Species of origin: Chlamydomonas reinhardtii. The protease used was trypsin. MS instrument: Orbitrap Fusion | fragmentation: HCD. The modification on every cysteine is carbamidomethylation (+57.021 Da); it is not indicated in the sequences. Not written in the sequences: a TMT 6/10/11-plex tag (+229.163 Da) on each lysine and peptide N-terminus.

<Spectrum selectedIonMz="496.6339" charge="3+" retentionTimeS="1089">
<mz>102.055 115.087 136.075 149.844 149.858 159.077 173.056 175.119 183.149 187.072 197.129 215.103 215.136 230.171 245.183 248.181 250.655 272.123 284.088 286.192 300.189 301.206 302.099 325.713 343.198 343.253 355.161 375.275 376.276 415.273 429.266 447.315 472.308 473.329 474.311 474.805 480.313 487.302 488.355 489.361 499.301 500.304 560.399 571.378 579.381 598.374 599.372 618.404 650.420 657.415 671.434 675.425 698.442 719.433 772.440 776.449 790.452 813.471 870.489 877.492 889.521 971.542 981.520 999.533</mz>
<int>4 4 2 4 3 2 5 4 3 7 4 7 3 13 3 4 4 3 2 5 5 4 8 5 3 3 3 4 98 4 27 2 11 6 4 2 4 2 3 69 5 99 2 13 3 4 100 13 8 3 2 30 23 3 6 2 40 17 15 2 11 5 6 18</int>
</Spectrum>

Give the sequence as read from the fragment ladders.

At charge 3+, a precursor m/z of 496.6339 gives a neutral mass of 1486.880 Da.

Reading the y ions from the C-terminus, with water plus a proton (19.018) as the start:
y1 376.276: +357.258 = K(+229.16)
y2 489.361: +113.085 = L/I
y3 618.404: +129.043 = E
y4 675.425: +57.021 = G
y5 790.452: +115.027 = maybe D
y6 889.521: +99.069 = V
Gap between the last y ion and the whole peptide (MH+): 598.37 = a gap that this step does not resolve

b ions read from the N-terminal end; the starting point is a proton (1.007):
b1 301.206: +300.199 = A with the terminal +229.16
b2 429.266: +128.060 = Q
b3 500.304: +71.038 = A
b4 599.372: +99.068 = V
b5 698.442: +99.070 = V
b6 813.471: +115.029 = maybe D
b7 870.489: +57.018 = G
b8 999.533: +129.044 = E
Gap between the last b ion and the whole peptide (MH+, less water): 470.34 = a gap that could be K(+229.16) + L/I

What the steps support is AQAVV(115.029 Da)GELK; they leave the rest open. L is written for L/I.

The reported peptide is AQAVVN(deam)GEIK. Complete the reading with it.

The gap of 115.029 is N(deam), calculated 115.027.
The whole peptide comes to 1486.876 Da, against 1486.880 measured.

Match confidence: very high
What each peak is: y1 (376.276), y2 (489.361), y2²⁺ (245.183), y3 (618.404), y4 (675.425), y5 (790.452), y6 (889.521), b1 (301.206), b2 (429.266), b3 (500.304), b4 (599.372), b5 (698.442), b6 (813.471), b7 (870.489), b8 (999.533), y4-H2O (657.415), y5-H2O (772.440), b8-H2O (981.520), a3 (472.308), a4 (571.378), a8 (971.542), int GE-CO (159.077), int N(deam)G (173.056), int GE (187.072), int VN(deam) (215.103), int VN(deam)G (272.123), int N(deam)GE-H2O (284.088), int N(deam)GE (302.099), imm(E) (102.055), tag ion (230.171)